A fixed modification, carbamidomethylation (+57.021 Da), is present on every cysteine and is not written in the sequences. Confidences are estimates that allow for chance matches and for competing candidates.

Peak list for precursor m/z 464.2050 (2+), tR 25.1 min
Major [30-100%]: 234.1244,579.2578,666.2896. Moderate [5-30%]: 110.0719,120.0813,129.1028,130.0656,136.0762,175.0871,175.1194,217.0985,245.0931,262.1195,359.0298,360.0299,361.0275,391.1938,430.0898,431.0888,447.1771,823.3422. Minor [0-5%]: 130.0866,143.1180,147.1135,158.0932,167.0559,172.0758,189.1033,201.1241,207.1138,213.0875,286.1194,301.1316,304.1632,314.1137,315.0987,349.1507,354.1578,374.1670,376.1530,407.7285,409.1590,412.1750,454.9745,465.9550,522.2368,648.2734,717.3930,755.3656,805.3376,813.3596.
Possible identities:
#1 NFSGMSER, 99%
Mods: none; Chemical formula: C37H58N12O14S; Calculated monoisotopic mass: 926.3916 Da; Precursor error: +4.1 ppm; Share of listed intensity explained: 60%; Species: Homo sapiens; Precursor neutral mass: 926.395 Da; Order not shown by the fragments: none
Fragment assignments:
175.1194  y1
304.1632  y2
391.1938  y3
522.2368  y4
579.2578  y5
666.2896  y6
813.3596  y7
262.1195  b2
349.1507  b3
158.0932  y1-17
374.1670  y3-17
648.2734  y6-18
245.0931  b2-17
234.1244  a2
120.0813  imm(F)

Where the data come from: Species sampled: Homo sapiens. Fragmentation was carried out by HCD.